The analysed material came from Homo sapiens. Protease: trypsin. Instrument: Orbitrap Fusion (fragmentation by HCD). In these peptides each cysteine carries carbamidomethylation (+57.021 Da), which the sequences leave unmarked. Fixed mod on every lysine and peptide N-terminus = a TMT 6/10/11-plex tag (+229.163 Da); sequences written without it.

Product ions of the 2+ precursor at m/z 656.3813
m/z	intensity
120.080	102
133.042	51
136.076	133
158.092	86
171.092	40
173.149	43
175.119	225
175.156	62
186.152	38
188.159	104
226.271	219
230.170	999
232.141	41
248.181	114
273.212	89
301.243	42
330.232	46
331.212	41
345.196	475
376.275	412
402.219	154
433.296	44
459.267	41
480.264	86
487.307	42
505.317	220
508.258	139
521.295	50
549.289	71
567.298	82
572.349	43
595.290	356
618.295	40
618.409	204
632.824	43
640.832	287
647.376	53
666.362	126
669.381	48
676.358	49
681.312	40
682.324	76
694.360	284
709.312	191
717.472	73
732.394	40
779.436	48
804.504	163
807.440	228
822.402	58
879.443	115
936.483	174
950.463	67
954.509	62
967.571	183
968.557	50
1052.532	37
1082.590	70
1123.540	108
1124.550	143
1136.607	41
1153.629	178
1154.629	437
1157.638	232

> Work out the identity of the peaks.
{"y1 +K": 376.275, "y2 +E": 505.317, "y3 +L": 618.409, "y4 +V": 717.472, "y5 +S": 804.504, "y6 +Y": 967.571, "b1 +D": 345.196, "b2 +Y": 508.258, "b3 +S": 595.290, "b4 +V": 694.360, "b5 +L": 807.440, "b6 +E": 936.483, "y2-H2O": 487.307, "b4-H2O": 676.358, "a2": 480.264, "a3": 567.298, "a4": 666.362, "prec-H2O²⁺": 647.376, "imm Y": 136.076, "intact tag": 230.170}

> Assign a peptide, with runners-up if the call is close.
DYSVLEK
How sure: near certain, 99%